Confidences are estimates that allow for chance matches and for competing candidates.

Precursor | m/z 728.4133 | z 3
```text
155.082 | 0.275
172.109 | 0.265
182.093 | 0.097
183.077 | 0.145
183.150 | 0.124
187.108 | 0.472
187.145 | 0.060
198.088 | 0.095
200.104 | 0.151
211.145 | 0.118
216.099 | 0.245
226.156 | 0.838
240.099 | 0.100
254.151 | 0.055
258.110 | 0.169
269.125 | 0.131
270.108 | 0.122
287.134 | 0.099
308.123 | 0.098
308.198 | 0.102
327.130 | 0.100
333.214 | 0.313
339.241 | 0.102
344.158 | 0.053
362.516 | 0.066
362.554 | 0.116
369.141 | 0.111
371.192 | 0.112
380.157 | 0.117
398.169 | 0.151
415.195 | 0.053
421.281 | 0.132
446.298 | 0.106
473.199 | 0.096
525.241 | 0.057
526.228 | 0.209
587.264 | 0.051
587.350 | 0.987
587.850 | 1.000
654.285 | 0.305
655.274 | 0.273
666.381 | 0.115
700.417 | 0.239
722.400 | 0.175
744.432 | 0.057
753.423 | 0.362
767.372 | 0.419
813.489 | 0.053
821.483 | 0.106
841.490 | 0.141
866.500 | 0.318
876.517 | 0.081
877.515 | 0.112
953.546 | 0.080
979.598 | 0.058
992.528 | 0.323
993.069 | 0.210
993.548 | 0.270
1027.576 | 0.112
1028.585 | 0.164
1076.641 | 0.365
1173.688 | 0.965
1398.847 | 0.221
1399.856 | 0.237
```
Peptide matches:
1) QASQQELPKPPILSGYLKK[Carboxymethyl] | weak
2) QASQQELPKPPILSGYLK[Carboxymethyl]K | very weak
Neutral mass: 2182.218 Da
Matched peaks, taking the likeliest candidate:
a2: 172.109
b2-18: 182.093
b2-17: 183.077
LP-28 internal: 183.150
y1-18: 187.108
SQ-18 internal: 198.088
b2: 200.104
LP internal: 211.145
SQ internal: 216.099
PK internal: 226.156
QE-18 internal: 240.099
QE internal: 258.110
b3-18: 269.125
b3-17: 270.108
b3: 287.134
SGY internal: 308.123
PPI internal: 308.198
y2: 333.214
LPK internal: 339.241
SQQ internal: 344.158
QEL internal: 371.192
b4-17: 398.169
b4: 415.195
PPIL internal: 421.281
y3: 446.298
SQQE internal: 473.199
b5-18: 525.241
b5-17: 526.228
y10(2+): 587.350
y10(2+) isotope: 587.850
b6-18: 654.285
b6-17: 655.274
y5: 666.381
precursor-18(3+): 722.400
y6: 753.423
b7-18: 767.372
y7: 866.500
y15-17(2+): 876.517
y8: 979.598
b9-18: 992.528
y9: 1076.641
y10: 1173.688
y12: 1398.847
y12 isotope: 1399.856

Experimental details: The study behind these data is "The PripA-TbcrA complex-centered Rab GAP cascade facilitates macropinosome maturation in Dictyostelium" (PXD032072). The sample comes from Dictyostelium discoideum. The study identifies the PripA-TbcrA complex acting as a Rab GAP cascade during macropinosome maturation in Dictyostelium. Proteins bound to PripA-GFP were pulled down with anti-GFP beads, separated by SDS-PAGE, and each lane was cut into three slices for LC-MS/MS. Cleaved with trypsin. Fragmentation was carried out by HCD, with Q Exactive as the instrument.